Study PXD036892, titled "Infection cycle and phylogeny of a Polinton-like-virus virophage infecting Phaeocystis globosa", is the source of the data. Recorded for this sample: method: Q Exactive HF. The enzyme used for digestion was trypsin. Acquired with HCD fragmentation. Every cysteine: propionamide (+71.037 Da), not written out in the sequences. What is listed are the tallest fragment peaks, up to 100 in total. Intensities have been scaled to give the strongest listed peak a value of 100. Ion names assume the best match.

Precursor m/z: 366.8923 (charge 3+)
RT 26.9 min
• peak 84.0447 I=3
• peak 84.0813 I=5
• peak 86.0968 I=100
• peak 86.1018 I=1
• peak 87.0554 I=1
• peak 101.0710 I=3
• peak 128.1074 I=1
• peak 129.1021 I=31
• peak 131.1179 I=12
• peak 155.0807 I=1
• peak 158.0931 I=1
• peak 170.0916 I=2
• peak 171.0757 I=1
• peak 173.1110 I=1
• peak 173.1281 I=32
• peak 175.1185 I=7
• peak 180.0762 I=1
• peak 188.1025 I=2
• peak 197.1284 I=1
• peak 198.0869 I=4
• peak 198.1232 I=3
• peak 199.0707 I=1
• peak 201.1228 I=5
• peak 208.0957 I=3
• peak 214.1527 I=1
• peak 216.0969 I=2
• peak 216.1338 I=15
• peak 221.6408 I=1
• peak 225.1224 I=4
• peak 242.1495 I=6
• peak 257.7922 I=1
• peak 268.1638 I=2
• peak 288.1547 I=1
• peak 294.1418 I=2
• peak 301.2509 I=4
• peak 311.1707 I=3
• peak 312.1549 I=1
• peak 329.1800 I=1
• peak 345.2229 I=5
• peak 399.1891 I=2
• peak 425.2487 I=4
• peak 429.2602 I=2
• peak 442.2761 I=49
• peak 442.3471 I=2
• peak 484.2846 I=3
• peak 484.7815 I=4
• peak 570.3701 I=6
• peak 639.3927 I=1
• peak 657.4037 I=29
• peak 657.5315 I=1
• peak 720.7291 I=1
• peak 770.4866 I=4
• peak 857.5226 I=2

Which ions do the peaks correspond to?
84.0447 imm. Q-NH3
84.0813 imm. K-NH3
86.0968 imm. L/I
101.0710 imm. Q
155.0807 int(PG)
158.0931 y1-NH3
173.1281 int(SI-CO)
175.1185 y1
188.1025 int(QS-CO)
198.0869 int(QS-H2O)
198.1232 int(SK-H2O)
201.1228 int(SI)
214.1527 a2
216.0969 int(QS)
216.1338 int(SK)
221.6408 y4²⁺
225.1224 b2-NH3
242.1495 b2
268.1638 int(PGL)
288.1547 int(SIS)
311.1707 b3-H2O
312.1549 b3-NH3
329.1800 b3
345.2229 y3
425.2487 y4-NH3
429.2602 y8²⁺
442.2761 y4
484.2846 y9-H2O²⁺
484.7815 y9-NH3²⁺
570.3701 y5
770.4866 y7
857.5226 y8

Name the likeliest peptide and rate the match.
IQSISKPGLR
Probability correct: 0.99
Alternative assignments: nothing close

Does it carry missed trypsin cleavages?
The peptide contains none.

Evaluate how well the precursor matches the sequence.
We calculate m/z 366.8925, so the error is -0.6 ppm.

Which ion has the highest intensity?
m/z 86.0968 is imm. L/I: the immonium ion of leucine or isoleucine.